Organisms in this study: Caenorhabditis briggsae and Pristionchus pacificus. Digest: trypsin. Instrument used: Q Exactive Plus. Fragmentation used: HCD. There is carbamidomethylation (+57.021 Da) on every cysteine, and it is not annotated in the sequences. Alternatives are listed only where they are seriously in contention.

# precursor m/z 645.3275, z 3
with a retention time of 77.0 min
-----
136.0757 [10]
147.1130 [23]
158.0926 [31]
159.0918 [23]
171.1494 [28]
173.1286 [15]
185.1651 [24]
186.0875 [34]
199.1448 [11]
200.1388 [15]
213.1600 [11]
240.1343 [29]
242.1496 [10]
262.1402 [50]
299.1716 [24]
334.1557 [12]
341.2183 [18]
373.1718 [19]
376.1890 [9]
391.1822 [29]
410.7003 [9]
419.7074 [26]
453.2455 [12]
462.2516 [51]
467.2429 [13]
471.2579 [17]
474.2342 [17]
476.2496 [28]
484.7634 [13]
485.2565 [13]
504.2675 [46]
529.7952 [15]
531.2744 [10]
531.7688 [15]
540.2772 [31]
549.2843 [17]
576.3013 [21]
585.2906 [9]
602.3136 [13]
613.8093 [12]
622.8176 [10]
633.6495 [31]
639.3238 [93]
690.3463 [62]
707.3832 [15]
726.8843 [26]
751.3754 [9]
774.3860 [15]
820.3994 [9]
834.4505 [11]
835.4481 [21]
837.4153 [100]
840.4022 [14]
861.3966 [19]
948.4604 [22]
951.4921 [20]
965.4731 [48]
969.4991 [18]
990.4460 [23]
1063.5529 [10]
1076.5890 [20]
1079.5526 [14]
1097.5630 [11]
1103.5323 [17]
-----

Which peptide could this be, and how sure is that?
EKERPESIQFWLEDK
Probability: 99%

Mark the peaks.
147.1130 y1 | 159.0918 imm W | 240.1343 b2-H2O | 242.1496 internal-IQ | 262.1402 y2 | 334.1557 internal-FW | 373.1718 y3-H2O | 376.1890 b6-H2O(2+) | 391.1822 y3 | 410.7003 y6-NH3(2+) | 419.7074 b7-H2O(2+) | 474.2342 y7-H2O(2+) | 476.2496 b8-H2O(2+) | 485.2565 b8(2+) | 504.2675 y4 | 531.2744 y8-NH3(2+) | 540.2772 b9-H2O(2+) | 549.2843 b9(2+) | 602.3136 y14(3+) | 613.8093 b10-H2O(2+) | 622.8176 b10(2+) | 639.3238 parent-H2O(3+) | 690.3463 y5 | 751.3754 b6-H2O | 837.4153 y6 | 951.4921 b8-H2O | 965.4731 y7 | 969.4991 b8 | 1079.5526 b9-H2O | 1097.5630 b9